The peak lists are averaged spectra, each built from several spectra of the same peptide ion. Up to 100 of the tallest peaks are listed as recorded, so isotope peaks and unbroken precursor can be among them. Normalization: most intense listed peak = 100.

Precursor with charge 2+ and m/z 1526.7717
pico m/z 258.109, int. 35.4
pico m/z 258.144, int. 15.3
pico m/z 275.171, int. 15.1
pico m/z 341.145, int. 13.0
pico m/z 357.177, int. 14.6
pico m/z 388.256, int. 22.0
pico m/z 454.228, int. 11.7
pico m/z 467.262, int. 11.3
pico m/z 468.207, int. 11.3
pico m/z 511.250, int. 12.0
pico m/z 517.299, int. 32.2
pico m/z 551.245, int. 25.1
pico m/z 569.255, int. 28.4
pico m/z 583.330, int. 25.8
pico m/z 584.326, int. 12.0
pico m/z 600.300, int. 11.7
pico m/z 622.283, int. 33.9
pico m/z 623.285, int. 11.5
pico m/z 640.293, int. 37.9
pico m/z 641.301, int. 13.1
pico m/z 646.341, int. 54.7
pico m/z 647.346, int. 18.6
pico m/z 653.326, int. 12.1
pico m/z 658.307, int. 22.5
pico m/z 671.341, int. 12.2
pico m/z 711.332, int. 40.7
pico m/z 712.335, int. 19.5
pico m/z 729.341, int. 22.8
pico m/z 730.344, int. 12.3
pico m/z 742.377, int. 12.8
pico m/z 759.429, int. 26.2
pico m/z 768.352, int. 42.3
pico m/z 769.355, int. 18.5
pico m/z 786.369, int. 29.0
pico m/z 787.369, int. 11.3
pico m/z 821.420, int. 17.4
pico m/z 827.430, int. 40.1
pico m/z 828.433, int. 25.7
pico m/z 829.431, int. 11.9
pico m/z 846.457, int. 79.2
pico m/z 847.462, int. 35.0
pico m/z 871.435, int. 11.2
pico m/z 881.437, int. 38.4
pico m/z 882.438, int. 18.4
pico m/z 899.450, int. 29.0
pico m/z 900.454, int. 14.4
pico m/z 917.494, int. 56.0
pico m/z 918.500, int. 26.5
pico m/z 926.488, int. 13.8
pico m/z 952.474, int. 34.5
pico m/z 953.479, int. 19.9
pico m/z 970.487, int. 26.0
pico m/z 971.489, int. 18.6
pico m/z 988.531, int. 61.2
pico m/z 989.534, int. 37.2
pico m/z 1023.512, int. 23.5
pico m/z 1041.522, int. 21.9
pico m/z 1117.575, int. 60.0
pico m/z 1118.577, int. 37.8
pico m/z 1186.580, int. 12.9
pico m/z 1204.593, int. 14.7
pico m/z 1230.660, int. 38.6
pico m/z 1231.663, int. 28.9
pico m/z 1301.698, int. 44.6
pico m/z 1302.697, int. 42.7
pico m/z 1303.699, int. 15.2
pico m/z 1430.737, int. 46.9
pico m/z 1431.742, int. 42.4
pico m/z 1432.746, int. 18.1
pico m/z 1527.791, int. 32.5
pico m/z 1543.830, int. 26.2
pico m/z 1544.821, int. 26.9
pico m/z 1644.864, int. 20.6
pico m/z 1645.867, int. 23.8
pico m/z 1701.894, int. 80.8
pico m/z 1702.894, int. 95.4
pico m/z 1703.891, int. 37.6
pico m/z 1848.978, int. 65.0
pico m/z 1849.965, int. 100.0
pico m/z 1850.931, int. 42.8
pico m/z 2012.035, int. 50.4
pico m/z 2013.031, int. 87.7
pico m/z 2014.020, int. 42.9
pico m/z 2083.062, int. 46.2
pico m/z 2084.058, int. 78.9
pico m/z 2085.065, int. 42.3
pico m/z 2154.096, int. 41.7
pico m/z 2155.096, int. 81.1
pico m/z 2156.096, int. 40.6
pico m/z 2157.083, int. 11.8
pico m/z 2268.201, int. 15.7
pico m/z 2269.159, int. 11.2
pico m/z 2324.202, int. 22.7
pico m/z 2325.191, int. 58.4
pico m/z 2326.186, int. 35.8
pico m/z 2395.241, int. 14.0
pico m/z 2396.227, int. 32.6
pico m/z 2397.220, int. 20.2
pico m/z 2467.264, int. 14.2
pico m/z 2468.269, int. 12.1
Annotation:
y2 +QK: 275.171
y3 +L: 388.256
y4 +E: 517.299
y5 +E: 646.341
y6 +I: 759.429
y7 +S: 846.457
y8 +A: 917.494
y9 +A: 988.531
y10 +E: 1117.575
y11 +L: 1230.660
y12 +A: 1301.698
y13 +E: 1430.737
y14 +L: 1543.830
y15 +T: 1644.864
y16 +G: 1701.894
y17 +F: 1848.978
y18 +Y: 2012.035
y19 +A: 2083.062
y20 +A: 2154.096
y22 +GL: 2324.202
y23 +A: 2395.241
b7: 658.307
b8 +A: 729.341
b9 +G: 786.369
b10 +L: 899.450
b11 +A: 970.487
b12 +A: 1041.522
b13 +Y: 1204.593
b5-H2O: 468.207
b6-H2O: 569.255
b7-H2O: 640.293
b8-H2O: 711.332
b9-H2O: 768.352
b10-H2O: 881.437
b11-H2O: 952.474
b12-H2O: 1023.512
b13-H2O: 1186.580
a3: 258.144
internal GEA: 258.109
internal VGEA: 357.177
b7-H2O iso1: 641.301
y5 iso1: 647.346
b8-H2O iso1: 712.335
b8 iso1: 730.344
b9-H2O iso1: 769.355
b9 iso1: 787.369
y7 iso1: 847.462
b10-H2O iso1: 882.438
b10 iso1: 900.454
y8 iso1: 918.500
b11-H2O iso1: 953.479
b11 iso1: 971.489
y9 iso1: 989.534
y10 iso1: 1118.577
y11 iso1: 1231.663
y12 iso1: 1302.697
y12 iso2: 1303.699
y13 iso1: 1431.742
y13 iso2: 1432.746
y14 iso1: 1544.821
y15 iso1: 1645.867
y16 iso1: 1702.894
y16 iso2: 1703.891
y17 iso1: 1849.965
y18 iso1: 2013.031
y18 iso2: 2014.020
y19 iso1: 2084.058
y19 iso2: 2085.065
y20 iso1: 2155.096
y20 iso2: 2156.096
y20 iso3: 2157.083
y22 iso1: 2325.191
y22 iso2: 2326.186
y23 iso1: 2396.227
y23 iso2: 2397.220
Peptide call: EVGEATAAGLAAYFGTLEALEAASIEELQK (firm)
PTMs: none
Intensity explained: 85%
Residues whose order the peaks leave open: E1-A7, Q29-K30

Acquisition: Organism: Escherichia coli. Fragmentation | HCD.